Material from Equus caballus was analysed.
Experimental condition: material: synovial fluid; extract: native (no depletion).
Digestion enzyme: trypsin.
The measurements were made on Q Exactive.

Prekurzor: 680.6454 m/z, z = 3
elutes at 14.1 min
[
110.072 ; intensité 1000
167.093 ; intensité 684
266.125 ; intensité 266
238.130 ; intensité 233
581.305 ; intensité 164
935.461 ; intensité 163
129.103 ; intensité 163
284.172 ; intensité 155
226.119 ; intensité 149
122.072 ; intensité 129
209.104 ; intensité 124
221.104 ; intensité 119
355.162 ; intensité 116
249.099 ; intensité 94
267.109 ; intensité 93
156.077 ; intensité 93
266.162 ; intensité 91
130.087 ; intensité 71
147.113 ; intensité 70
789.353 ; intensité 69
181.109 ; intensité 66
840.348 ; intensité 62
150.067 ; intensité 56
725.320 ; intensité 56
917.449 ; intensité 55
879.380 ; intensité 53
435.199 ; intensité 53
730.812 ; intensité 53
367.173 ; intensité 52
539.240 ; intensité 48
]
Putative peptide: [Carbamidomethyl]-HATKDDNEHPQEPAEHK
Certainty: 20%
Not ruled out: H[Carbamidomethyl]ATKDDNEHPQEPAEHK (15%)
Precursor neutral mass: 2038.914 Da
Assignments (top candidate): 147.113 (y1), 284.172 (y2), 581.305 (y5), 935.461 (y8), 266.125 (b2), 367.173 (b3), 725.320 (b6), 129.103 (y1-H2O), 130.087 (y1-NH3), 266.162 (y2-H2O), 917.449 (y8-H2O), 167.093 (a1), 238.130 (a2), 226.119 (PQ internal), 249.099 (EH-H2O internal), 267.109 (EH internal), 355.162 (PQE internal), 435.199 (PAEH internal), 110.072 (H immonium)